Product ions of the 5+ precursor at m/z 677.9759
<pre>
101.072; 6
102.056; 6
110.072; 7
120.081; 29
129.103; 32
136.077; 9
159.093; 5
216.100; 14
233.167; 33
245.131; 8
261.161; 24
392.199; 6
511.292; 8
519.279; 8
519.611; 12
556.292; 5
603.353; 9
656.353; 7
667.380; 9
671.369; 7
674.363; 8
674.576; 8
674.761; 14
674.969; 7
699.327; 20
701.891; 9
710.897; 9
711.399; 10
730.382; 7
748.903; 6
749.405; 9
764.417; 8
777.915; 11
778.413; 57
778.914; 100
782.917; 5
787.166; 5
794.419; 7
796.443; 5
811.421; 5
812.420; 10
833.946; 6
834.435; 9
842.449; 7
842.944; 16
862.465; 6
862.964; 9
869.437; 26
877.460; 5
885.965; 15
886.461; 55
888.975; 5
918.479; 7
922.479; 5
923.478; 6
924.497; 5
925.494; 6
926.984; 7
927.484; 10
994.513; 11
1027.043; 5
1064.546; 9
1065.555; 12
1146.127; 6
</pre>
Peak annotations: Q immonium 101.072, E immonium 102.056, H immonium 110.072, y(1)-H2O 129.103, Y immonium 136.077, b(9)++ 511.292, b(11)++ 603.353, b(12)++ 667.380, precursor-H2O^5 674.363, precursor-NH3^5 674.576, y(5) 699.327, b(13)-H2O++ 701.891, b(13)++ 710.897, b(13)++ isotope 711.399, y(13)++ 748.903, y(13)++ isotope 749.405, b(21)+++ 764.417, y(14)-H2O++ 796.443, y(6) 812.420, y(15)++ 862.465, y(15)++ isotope 862.964, y(7) 869.437, b(16)++ 888.975, y(16)-NH3++ 918.479, y(16)++ 926.984, y(16)++ isotope 927.484, y(18)++ 1027.043, b(21)++ 1146.127
Candidate: KIILVDHSDLAQSLENLSKGELIGIYDHHK (highly likely, 90%)
Modified residues: none; Chemical formula: C151H245N41O47; Error: +11.5 ppm; Bond coverage: 12 of 29; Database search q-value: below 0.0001; Source protein: inorganic diphosphatase (C3Y92_11915, A0A4P6HRG7); Residues: 68-97; Order not shown by the fragments: K1-D9, L10-A11, S18-E21, Y26-K30

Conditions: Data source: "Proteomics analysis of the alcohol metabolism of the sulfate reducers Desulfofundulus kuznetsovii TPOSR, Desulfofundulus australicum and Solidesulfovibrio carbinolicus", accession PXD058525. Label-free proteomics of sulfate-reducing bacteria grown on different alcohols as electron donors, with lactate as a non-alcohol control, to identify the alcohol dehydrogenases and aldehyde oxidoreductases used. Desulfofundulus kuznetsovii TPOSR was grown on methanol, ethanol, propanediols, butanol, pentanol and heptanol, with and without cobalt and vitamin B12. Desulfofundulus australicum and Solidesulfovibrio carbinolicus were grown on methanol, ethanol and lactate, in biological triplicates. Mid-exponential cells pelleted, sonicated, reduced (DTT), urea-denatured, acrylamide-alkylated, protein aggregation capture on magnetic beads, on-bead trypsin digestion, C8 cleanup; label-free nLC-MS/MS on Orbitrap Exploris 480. The digesting enzyme was trypsin. Note that the data were acquired on Orbitrap Exploris 480 with HCD fragmentation.